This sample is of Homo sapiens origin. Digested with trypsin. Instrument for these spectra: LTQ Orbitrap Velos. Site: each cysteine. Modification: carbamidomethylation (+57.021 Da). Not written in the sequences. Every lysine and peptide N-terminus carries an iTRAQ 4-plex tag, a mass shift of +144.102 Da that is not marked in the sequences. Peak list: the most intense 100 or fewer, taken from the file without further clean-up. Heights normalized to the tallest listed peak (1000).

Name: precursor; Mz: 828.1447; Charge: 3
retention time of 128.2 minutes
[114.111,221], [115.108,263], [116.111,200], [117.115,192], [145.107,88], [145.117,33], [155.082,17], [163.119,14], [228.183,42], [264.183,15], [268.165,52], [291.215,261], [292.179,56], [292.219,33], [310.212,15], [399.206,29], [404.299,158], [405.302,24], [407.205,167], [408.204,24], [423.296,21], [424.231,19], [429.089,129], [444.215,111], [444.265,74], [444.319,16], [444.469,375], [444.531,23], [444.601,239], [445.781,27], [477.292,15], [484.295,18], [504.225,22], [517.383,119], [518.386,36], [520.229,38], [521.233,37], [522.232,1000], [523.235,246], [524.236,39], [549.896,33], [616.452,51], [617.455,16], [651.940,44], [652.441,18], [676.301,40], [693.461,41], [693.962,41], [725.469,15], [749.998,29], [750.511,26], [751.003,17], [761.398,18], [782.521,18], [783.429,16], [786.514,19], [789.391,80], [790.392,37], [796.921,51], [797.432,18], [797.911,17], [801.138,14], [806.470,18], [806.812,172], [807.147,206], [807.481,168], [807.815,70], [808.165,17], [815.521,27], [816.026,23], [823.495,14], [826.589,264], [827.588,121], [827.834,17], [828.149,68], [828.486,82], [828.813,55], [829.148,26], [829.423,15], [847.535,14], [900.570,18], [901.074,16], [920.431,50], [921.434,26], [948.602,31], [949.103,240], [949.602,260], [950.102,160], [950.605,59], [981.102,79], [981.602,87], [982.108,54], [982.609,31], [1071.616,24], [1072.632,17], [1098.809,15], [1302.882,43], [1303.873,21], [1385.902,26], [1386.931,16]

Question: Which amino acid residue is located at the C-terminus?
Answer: It is lysine (K).

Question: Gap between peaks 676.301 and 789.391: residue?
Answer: The difference is 113.090, which corresponds to leucine or isoleucine (L/I), residue mass 113.084.

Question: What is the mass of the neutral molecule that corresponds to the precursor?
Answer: First m/z − 1.00728, then × 3: 2481.412 Da.

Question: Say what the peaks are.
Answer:
| m/z | ion |
|---|---|
| 114.11 | tag reporter |
| 115.11 | tag reporter |
| 116.11 | tag reporter |
| 117.12 | tag reporter |
| 155.08 | internal PG |
| 264.18 | a1 |
| 268.17 | internal PGL |
| 291.22 | y1 |
| 292.18 | b1 |
| 292.22 | y1 iso1 |
| 310.21 | internal PLV |
| 399.21 | internal PGLM |
| 404.30 | y2 |
| 405.30 | y2 iso1 |
| 407.21 | b2 |
| 423.30 | internal PLVL |
| 477.29 | internal GFK |
| 504.23 | b3-H2O |
| 517.38 | y3 |
| 518.39 | y3 iso1 |
| 522.23 | b3 |
| 523.24 | b3 iso1 |
| 524.24 | b3 iso2 |
| 549.90 | y7++ |
| 616.45 | y4 |
| 617.46 | y4 iso1 |
| 651.94 | y9++ |
| 652.44 | y9++ iso1 |
| 676.30 | b5 |
| 693.46 | y10-CH4SO++ |
| 693.96 | y10-CH4SO++ iso1 |
| 725.47 | y10++ |
| 761.40 | a6 |
| 789.39 | b6 |
| 790.39 | b6 iso1 |
| 806.81 | precursor-CH4SO+++ |
| 807.15 | precursor-CH4SO+++ iso1 |
| 807.48 | precursor-CH4SO+++ iso2 |
| 807.82 | precursor-CH4SO+++ iso3 |
| 828.15 | precursor+++ |
| 828.49 | precursor+++ iso1 |
| 920.43 | b7 |
| 921.43 | b7 iso1 |
| 949.10 | y15-CH4SO++ |
| 949.60 | y15-CH4SO++ iso1 |
| 950.10 | y15-CH4SO++ iso2 |
| 950.61 | y15-CH4SO++ iso3 |
| 981.10 | y15++ |
| 981.60 | y15++ iso1 |
| 982.11 | y15++ iso2 |
| 982.61 | y15++ iso3 |
| 1302.88 | y9 |

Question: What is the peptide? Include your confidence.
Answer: FDDPGLMLM[+15.9949]GFKPLVLLK (98%)

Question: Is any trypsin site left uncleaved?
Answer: None.